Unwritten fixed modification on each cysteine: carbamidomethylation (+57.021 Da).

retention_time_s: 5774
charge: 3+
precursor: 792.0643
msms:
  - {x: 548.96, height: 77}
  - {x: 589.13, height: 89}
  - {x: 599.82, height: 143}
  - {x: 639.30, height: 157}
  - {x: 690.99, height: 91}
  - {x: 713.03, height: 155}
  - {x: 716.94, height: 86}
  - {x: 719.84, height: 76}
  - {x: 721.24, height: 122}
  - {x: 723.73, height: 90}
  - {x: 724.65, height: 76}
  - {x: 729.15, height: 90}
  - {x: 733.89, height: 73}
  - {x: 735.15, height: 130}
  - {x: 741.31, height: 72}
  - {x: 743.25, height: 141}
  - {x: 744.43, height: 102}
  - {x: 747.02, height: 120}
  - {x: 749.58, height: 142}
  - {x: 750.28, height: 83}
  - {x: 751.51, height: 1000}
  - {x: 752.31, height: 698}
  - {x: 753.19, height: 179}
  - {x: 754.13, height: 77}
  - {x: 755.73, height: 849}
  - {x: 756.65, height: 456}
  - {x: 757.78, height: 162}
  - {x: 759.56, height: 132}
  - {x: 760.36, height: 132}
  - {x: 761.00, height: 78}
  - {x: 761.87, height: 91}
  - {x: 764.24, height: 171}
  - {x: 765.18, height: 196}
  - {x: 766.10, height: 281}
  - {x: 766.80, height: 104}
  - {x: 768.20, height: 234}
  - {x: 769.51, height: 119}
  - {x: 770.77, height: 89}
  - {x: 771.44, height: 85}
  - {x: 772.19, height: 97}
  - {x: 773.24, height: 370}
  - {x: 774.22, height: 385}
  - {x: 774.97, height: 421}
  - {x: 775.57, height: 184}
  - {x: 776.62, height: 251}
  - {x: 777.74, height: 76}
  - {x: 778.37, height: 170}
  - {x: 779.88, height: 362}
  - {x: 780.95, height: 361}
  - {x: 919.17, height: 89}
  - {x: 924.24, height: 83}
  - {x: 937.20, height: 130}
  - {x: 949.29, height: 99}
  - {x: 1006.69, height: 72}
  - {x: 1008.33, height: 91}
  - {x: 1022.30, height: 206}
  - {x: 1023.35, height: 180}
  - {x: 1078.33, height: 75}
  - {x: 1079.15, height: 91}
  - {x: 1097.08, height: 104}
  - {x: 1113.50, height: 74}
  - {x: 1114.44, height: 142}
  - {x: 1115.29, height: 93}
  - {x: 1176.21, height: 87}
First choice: FPVLYWLSGLTCTDENFIAK, probability 90%
Mods: only the fixed ones
Theoretical neutral mass: 2373.1715 Da
Explained intensity: 9%
Bond coverage: 6 of 19
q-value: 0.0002
Measured neutral mass: 2373.171 Da
What each peak is:
m/z 589.13: b10(2+)
m/z 599.82: y10(2+)
m/z 639.30: b11(2+)
m/z 721.24: y6
m/z 761.00: b13-H2O(2+)
m/z 949.29: b16(2+)
m/z 1006.69: b8
m/z 1079.15: b18(2+)
m/z 1114.44: y19(2+) or b19(2+)

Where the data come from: The protein sample was treated with trypsin for digestion. Ions fragmented via CID. MS2 resolution: low (0.5 m/z tolerance).